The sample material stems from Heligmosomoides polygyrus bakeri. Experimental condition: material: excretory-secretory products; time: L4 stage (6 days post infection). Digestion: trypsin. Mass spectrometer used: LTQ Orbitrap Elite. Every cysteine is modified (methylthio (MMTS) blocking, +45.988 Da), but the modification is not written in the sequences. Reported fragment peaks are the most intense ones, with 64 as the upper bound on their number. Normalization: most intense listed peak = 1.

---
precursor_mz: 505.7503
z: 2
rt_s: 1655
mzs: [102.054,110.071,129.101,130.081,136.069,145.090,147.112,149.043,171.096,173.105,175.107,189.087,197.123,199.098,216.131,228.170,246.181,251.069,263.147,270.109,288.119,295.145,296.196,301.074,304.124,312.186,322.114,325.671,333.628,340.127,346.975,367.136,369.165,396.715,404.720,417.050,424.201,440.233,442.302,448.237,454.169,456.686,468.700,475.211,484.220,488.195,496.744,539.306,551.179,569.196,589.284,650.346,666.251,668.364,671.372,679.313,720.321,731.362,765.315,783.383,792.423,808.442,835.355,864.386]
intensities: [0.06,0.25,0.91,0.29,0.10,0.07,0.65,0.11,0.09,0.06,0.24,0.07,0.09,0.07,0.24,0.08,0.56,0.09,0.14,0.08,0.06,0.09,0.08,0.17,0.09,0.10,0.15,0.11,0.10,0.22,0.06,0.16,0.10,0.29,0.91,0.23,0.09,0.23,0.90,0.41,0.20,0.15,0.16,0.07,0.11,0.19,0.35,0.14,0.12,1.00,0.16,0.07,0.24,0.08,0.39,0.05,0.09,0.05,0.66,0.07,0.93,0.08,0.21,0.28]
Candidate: DSHNDPVVK
Estimated confidence: confident, 99%
Modifications: none
Chemical formula: C42H67N13O16
Calculated monoisotopic mass: 1009.4829 Da
Precursor mass error: +3.1 ppm
From protein: Carboxylic ester hydrolase (ACE-1, F6LW93)
Protein positions: 22-30
Cleavage: one end was not made by the enzyme
Stretches of unproven order: none
Marked peaks: 110.071 [immonium H]; 129.101 [y1-H2O]; 147.112 [y1]; 228.170 [y2-H2O]; 246.181 [y2]; 296.196 [int. PVV]; 322.114 [b3-H2O]; 333.628 [b6^2]; 340.127 [b3]; 367.136 [int. HND]; 404.720 [y7^2]; 442.302 [y4]; 448.237 [y8^2]; 454.169 [b4]; 496.744 [precursor-H2O^2]; 551.179 [b5-H2O]; 569.196 [b5]; 666.251 [b6]; 671.372 [y6]; 765.315 [b7]; 864.386 [b8]